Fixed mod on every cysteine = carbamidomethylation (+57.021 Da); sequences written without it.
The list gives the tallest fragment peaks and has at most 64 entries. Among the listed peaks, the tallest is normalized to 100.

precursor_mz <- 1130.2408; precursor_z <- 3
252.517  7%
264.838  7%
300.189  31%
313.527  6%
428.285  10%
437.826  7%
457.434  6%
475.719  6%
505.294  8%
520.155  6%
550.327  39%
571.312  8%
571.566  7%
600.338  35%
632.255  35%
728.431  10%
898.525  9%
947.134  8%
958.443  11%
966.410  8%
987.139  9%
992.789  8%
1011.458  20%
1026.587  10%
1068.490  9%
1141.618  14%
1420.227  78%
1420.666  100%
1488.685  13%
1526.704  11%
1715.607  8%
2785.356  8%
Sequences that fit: {"SLVIHPATTTHSQCTEEELLDQGIKPNTIR": "tentative"}
Precursor neutral mass: 3387.701 Da
Labelled peaks:
600.338	y5+
728.431	y6+
1026.587	y9+
1141.618	y10+
571.312	y10++
300.189	b3+
550.327	b5+
1011.458	b18++

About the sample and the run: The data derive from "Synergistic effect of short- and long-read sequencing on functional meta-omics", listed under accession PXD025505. Recorded for this sample: organism: human gut metagenome; material: feces; clinical group: healthy; extract: protein fraction from sequential DNA/RNA/protein extraction, in-gel tryptic digest. The proteins had been digested by trypsin. Recorded on Q Exactive HF.